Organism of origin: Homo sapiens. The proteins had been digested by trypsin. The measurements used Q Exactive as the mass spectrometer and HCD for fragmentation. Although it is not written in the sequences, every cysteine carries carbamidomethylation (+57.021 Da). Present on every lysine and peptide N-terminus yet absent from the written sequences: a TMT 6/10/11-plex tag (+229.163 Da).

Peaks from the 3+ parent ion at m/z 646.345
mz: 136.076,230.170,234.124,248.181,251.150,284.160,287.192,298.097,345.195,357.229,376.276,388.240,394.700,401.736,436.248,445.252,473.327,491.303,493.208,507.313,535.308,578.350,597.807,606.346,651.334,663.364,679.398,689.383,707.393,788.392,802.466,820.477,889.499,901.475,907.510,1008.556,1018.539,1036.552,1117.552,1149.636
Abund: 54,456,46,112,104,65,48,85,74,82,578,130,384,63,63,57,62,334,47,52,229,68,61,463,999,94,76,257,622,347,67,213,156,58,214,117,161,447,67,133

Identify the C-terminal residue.
Lysine, K.

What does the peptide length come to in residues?
13 residues long.

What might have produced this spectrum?
- GTFATLSELHCDK, probability 99%

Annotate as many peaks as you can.
* 230.170 = cleaved tag
* 251.150 = int(LH)
* 287.192 = b_1
* 298.097 = int(HC)
* 376.276 = y_1
* 388.240 = b_2
* 394.700 = y_4^2
* 491.303 = y_2
* 507.313 = a_3
* 535.308 = b_3
* 578.350 = a_4
* 606.346 = b_4
* 651.334 = y_3
* 679.398 = a_5
* 689.383 = b_5-H2O
* 707.393 = b_5
* 788.392 = y_4
* 802.466 = b_6-H2O
* 820.477 = b_6
* 889.499 = b_7-H2O
* 901.475 = y_5
* 907.510 = b_7
* 1008.556 = a_8
* 1018.539 = b_8-H2O
* 1036.552 = b_8
* 1117.552 = y_7
* 1149.636 = b_9

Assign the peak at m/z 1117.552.
What appears at m/z 1117.552 is y_7, namely the last 7 residues (SELHCDK), charge 1+.

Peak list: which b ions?
b1, b2, b3, b4, b5, b6, b7, b8 and b9.